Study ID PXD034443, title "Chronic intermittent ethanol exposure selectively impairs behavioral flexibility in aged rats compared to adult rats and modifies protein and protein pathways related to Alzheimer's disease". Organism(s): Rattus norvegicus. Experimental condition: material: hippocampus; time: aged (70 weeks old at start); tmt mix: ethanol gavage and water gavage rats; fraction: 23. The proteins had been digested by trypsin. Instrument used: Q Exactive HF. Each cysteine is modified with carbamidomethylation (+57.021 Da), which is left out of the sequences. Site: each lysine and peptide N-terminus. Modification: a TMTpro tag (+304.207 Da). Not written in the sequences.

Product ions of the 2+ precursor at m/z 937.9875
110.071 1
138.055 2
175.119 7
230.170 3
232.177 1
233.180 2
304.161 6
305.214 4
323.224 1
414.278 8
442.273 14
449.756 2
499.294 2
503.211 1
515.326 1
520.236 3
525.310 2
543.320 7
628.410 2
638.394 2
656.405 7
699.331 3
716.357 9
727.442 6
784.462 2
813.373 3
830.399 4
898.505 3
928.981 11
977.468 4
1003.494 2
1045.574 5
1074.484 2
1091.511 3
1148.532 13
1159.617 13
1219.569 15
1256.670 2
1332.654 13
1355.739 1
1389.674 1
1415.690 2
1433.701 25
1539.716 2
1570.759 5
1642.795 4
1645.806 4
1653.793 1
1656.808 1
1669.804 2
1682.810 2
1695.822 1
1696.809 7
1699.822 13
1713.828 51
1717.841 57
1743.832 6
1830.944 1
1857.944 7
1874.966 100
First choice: HTLAGNFNPVSEER, 99%
Elemental formula: C75[13C]7H128N22[15N]2O26
Calculated monoisotopic mass: 1873.9607 Da
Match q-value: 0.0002
Precursor neutral mass: 1873.960 Da
Order not shown by the fragments: S11-E12
Peak identities:
110.071 → immonium H
175.119 → y1
304.161 → y2
305.214 → cleaved tag
414.278 → a1
442.273 → b1
503.211 → y4-17
515.326 → a2
520.236 → y4
525.310 → b2-18
543.320 → b2
628.410 → a3
638.394 → b3-18
656.405 → b3
699.331 → y6-17
716.357 → y6
727.442 → b4
784.462 → b5
813.373 → y7-17
830.399 → y7
898.505 → b6
928.981 → precursor-18^2
977.468 → y8
1045.574 → b7
1074.484 → y9-17
1091.511 → y9
1148.532 → y10
1159.617 → b8
1219.569 → y11
1256.670 → b9
1332.654 → y12
1355.739 → b10
1415.690 → y13-18
1433.701 → y13
1874.966 → precursor